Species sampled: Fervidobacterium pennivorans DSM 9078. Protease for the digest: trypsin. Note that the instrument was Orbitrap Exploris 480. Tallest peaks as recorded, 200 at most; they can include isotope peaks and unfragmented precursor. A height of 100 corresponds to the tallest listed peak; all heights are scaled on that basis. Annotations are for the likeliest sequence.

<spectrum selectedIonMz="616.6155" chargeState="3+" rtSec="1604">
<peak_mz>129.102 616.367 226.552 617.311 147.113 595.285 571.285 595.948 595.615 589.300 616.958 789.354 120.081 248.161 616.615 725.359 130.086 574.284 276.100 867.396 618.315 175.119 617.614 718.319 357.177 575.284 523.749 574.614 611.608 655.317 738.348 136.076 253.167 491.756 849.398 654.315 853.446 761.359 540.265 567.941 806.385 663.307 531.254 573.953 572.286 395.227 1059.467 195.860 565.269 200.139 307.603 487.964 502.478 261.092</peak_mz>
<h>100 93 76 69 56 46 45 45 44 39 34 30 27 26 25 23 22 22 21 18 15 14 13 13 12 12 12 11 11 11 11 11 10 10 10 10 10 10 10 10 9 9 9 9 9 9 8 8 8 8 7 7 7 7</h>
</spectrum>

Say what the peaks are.
m/z 129.102: y1-H2O
m/z 147.113: y1
m/z 595.285: parent-CH4SO^3+
m/z 571.285: b5
m/z 595.948: parent-CH4SO^3+ 13C2
m/z 595.615: parent-CH4SO^3+ 13C
m/z 789.354: b7
m/z 120.081: imm(F)
m/z 248.161: y2
m/z 616.615: parent^3+
m/z 725.359: b7-CH4SO
m/z 130.086: y1-NH3
m/z 867.396: y7-CH4SO
m/z 718.319: b6
m/z 523.749: b9^2+
m/z 655.317: y5
m/z 738.348: y6-CH4SO
m/z 253.167: b2-NH3
m/z 654.315: b6-CH4SO
m/z 853.446: b8-CH4SO
m/z 761.359: a7
m/z 572.286: b5 13C
m/z 395.227: y3
m/z 1059.467: y8

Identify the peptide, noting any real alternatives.
IRDADM(+15.99)AKEM(+15.99)MEFTK - strong or IRDADM(+15.99)AKEMM(+15.99)EFTK - very weak
Positional isomers that this scan does not fully resolve.

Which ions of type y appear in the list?
y1, y2, y3, y5 and y8.